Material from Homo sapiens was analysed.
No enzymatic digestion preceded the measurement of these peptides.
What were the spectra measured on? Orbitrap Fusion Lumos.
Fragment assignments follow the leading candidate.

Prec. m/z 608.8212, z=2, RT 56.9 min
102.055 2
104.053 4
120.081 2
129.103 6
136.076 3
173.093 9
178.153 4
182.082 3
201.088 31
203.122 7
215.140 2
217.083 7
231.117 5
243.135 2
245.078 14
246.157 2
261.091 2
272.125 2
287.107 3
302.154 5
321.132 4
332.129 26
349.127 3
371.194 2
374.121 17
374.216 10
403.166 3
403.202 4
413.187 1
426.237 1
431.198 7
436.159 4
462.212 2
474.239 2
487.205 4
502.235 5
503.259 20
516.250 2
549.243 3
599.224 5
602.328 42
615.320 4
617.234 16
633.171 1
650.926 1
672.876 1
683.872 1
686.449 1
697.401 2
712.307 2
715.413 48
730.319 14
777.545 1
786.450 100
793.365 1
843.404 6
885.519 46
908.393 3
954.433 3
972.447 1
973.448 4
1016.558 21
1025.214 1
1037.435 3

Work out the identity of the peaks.
102.055 imm(E), 104.053 imm(M), 173.093 a2, 201.088 b2, 203.122 int MV-CO, 231.117 int MV, 246.157 y2, 261.091 int EM, 302.154 int MVA, 332.129 b3, 374.216 y3, 403.202 a4, 413.187 b4-H2O, 431.198 b4, 474.239 a5, 502.235 b5, 503.259 y4, 602.328 y5, 615.320 b6, 697.401 y6-H2O, 715.413 y6, 786.450 y7, 885.519 y8, 1016.558 y9

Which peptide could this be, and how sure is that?
AEMVALVEQRA
Probability: 99%
Could also be: none

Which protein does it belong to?
F-box only protein 46 (FBXO46, Q6PJ61), residues 173 to 183.